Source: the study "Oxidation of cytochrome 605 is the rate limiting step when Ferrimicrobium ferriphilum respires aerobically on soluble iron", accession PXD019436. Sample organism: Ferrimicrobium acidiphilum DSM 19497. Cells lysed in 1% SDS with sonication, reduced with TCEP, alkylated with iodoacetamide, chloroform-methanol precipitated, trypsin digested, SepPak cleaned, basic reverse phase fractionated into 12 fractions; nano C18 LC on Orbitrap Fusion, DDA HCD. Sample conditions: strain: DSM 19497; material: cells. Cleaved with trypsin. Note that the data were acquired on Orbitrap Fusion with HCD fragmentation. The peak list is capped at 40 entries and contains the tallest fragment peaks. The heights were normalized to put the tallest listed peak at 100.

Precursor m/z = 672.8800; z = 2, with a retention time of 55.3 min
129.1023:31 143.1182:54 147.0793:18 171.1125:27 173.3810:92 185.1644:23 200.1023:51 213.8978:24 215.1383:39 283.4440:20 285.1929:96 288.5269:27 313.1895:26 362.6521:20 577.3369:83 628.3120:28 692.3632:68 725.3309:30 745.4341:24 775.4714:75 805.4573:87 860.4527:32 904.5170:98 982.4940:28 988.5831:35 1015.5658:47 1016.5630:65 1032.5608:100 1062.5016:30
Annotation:
ion	m/z
y5	577.3369
y6	692.3632
y7	805.4573
y8	904.5170
y9	1032.5608
b3	200.1023
b4	313.1895
y1-H2O	129.1023
y9-NH3	1015.5658
a4	285.1929
internal GI-CO	143.1182
internal GI	171.1125
Best hit: AAGIQVIDGPYLK
ID confidence: 0.99
Mods: none
Calculated monoisotopic mass: 1343.7449 Da
Precursor mass error: +0.4 ppm
Share of listed intensity explained: 56%
Source protein: Malyl-CoA lyase (mcl1, A0A0D8FWP4)
Position in protein: 202-214
Precursor neutral mass: 1343.745 Da
Stretches of unproven order: A1-G3, G9-K13